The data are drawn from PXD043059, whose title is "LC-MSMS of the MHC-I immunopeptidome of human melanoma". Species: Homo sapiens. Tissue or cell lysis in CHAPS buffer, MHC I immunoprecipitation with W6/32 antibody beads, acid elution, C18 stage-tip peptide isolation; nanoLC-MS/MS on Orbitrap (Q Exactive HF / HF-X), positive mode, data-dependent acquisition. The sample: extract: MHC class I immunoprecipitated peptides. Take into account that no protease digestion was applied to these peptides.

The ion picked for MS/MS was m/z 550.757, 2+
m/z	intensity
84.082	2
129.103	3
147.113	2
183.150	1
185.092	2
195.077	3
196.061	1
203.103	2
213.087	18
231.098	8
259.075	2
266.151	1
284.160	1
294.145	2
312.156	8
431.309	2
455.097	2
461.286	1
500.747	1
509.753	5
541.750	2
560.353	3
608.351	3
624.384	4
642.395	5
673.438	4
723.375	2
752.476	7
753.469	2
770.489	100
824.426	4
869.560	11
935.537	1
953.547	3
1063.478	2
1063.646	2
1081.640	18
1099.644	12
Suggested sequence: EM(ox)TDFTRGK
Probability correct: 90%
Modified residues: oxidation on M2 | Calculated mass: 1099.4968 Da | Intensity explained: 15% | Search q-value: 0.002 | Measured neutral mass: 1099.499 Da | Stretches of unproven order: E1-M2, T6-G8
Peak identities: 147.11 -> y1 | 461.29 -> y4 | 608.35 -> y5 | 723.38 -> y6 | 824.43 -> y7 | 129.10 -> y1-H2O | 213.09 -> b2-CH4SO | 259.08 -> b2-H2O | 541.75 -> parent-H2O++ | 84.08 -> immonium K-NH3
Probably mixed in: ETVPLERKK (2+, m/z 550.33): 231.10 -> b2 | 431.31 -> y3 | 560.35 -> y4 | 673.44 -> y5 | 770.49 -> y6 | 869.56 -> y7 | 953.55 -> b8